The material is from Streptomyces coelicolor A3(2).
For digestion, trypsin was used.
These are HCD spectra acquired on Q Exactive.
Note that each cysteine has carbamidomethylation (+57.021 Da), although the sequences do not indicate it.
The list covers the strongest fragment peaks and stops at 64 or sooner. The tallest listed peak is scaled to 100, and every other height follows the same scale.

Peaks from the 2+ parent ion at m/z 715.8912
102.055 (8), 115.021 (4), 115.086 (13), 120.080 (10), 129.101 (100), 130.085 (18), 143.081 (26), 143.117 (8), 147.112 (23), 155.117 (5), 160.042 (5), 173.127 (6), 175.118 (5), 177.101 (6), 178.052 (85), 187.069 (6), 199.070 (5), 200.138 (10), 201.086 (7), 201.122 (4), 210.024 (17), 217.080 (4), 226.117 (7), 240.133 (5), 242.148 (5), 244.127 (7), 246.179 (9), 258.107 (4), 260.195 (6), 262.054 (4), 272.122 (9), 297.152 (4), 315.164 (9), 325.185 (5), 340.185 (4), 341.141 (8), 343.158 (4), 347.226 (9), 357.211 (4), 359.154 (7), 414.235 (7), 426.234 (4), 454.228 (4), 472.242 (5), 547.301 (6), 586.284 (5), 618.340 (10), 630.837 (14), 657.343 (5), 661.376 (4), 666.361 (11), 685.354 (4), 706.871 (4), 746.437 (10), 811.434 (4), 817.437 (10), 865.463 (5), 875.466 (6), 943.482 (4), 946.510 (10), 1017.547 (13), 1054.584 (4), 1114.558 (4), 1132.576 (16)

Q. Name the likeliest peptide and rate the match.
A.
- VAKDAAEKAAESLK [firm]

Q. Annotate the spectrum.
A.
y(1)-H2O	129.101
y(1)	147.112
y(1)-NH3	130.085
y(11)	1132.576
y(12)(2+)	630.837
y(10)	1017.547
y(13)(2+)	666.361
y(6)	618.340
y(9)	946.510
y(7)	746.437
internal AKD	315.164
internal AAE	272.122
y(3)	347.226
a(2)	143.117
imm. E	102.055
internal AAES	359.154
b(4)	414.235
y(8)	875.466
y(5)	547.301
y(2)	260.195
y(13)-H2O(2+)	657.343
internal DAA	258.107
y(11)-H2O	1114.558
b(7)	685.354

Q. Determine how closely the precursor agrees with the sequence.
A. Taking 715.8961 as the calculated m/z, the error equals -6.9 ppm.

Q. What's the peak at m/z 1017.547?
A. Peak m/z 1017.547 -> y(10): the last 10 residues (AAEKAAESLK), charge 1+.